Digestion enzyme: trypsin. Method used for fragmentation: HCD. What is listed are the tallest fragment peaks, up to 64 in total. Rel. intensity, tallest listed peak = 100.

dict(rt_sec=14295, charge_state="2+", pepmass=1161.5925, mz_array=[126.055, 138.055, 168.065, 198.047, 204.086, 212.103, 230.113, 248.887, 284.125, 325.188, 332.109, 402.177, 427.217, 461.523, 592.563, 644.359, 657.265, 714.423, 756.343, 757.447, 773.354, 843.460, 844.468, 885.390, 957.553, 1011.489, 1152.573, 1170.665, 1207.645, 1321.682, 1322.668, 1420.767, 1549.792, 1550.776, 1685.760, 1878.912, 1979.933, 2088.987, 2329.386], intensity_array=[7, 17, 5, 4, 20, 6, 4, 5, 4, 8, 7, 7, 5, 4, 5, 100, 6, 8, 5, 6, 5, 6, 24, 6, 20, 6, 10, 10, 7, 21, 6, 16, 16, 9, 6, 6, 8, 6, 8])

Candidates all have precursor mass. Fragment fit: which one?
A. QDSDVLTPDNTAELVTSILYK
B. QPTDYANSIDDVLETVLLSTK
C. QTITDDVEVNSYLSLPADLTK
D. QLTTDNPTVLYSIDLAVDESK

C; QTITDDVEVNSYLSLPADLTK. For the b and y ions, the match counts are 0 for A, 0 for B, 11 for C and 1 for D.

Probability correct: 99%
Peak identities:
| m/z | ion |
|---|---|
| 644.359 | y_6 |
| 757.447 | y_7 |
| 844.468 | y_8 |
| 957.553 | y_9 |
| 1207.645 | y_11 |
| 1321.682 | y_12 |
| 1420.767 | y_13 |
| 1549.792 | y_14 |
| 1878.912 | y_17 |
| 1979.933 | y_18 |
| 230.113 | b_2 |
| 773.354 | b_7 |
| 212.103 | b_2-H2O |
| 325.188 | b_3-H2O |
| 427.217 | b_4-NH3 |
| 657.265 | b_6-NH3 |
| 756.343 | b_7-NH3 |
| 885.390 | b_8-NH3 |
| 1152.573 | p-H2O++ |